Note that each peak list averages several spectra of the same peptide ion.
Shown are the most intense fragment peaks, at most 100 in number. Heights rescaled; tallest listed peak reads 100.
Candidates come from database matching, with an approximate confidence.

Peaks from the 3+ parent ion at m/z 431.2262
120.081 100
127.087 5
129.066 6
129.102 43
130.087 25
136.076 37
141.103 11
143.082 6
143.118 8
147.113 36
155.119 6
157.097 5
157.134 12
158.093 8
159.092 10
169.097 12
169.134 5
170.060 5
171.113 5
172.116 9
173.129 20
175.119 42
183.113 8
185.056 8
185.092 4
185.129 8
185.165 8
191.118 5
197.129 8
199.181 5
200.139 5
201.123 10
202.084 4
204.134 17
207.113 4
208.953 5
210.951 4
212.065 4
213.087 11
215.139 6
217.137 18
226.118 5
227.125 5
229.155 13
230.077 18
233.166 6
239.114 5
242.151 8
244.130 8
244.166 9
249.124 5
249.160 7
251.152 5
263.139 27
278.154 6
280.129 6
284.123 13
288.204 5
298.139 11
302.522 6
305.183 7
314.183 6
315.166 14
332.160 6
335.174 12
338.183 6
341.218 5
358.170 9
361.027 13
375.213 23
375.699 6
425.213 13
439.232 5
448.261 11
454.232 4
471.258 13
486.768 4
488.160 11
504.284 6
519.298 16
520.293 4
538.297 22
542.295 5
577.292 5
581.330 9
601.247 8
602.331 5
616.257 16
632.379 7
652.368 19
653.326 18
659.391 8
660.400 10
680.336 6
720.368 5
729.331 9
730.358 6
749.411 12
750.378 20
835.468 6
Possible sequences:
#1 KDNLAPDLSYR (high, 99%)
Modified residues: none
Chemical formula: C56H90N16O19
Calculated monoisotopic mass: 1290.6568 Da
Bond coverage: 9 of 10
Source protein: Fumarate reductase iron-sulfur subunit (frdB, P0AC47)
Protein's organism: Escherichia coli
Identified fragments:
m/z 175.12: y1
m/z 136.08: Y immonium
m/z 263.14: b5-NH3^2+
m/z 538.30: y4
m/z 750.38: y6
m/z 653.33: y5
m/z 471.26: b4
m/z 284.12: int(APD)
m/z 425.21: y3
m/z 358.17: b3
m/z 244.13: b2
m/z 158.09: y1-NH3
m/z 375.70: y6^2+
m/z 338.18: y2
m/z 542.30: b5
m/z 226.12: b2-H2O
m/z 227.13: b4-H2O^2+
m/z 454.23: b4-NH3
m/z 520.29: y4-H2O

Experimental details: Organism: Escherichia coli. Frag. method: HCD.